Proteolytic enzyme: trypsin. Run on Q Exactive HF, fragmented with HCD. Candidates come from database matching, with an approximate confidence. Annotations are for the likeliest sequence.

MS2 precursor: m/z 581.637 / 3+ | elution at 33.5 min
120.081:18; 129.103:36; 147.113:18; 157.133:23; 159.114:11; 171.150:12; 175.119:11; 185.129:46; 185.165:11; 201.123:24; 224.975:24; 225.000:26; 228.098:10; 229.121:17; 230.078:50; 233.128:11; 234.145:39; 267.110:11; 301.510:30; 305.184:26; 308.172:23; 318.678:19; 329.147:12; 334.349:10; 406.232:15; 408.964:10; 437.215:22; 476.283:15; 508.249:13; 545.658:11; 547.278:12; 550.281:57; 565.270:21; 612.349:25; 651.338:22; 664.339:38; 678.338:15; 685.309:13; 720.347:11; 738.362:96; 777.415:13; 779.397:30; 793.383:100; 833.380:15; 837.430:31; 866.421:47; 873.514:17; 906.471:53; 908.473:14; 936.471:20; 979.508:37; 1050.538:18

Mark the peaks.
y1	147.113
y2	234.145
y3	305.184
y4	406.232
y6	550.281
y7	651.338
y8	738.362
y9	837.430
b3	308.172
b4	437.215
b5	508.249
b6	565.270
b7	664.339
b8	793.383
b9	906.471
y1-H2O	129.103
y8-H2O	720.347
int. VE-CO	201.123
int. VE	229.121
int. HE	267.110

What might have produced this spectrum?
GLHEAGVELVSTGSTASK [very high]

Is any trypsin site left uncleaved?
Missed sites: 0.

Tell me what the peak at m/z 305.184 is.
The peak at m/z 305.184 is the ion y3, which here means the last 3 residues (ASK), charge 1+.

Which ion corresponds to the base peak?
What appears at m/z 793.383 is b8, namely the first 8 residues (GLHEAGVE), charge 1+.

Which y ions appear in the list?
y1, y2, y3, y4, y6, y7, y8 and y9.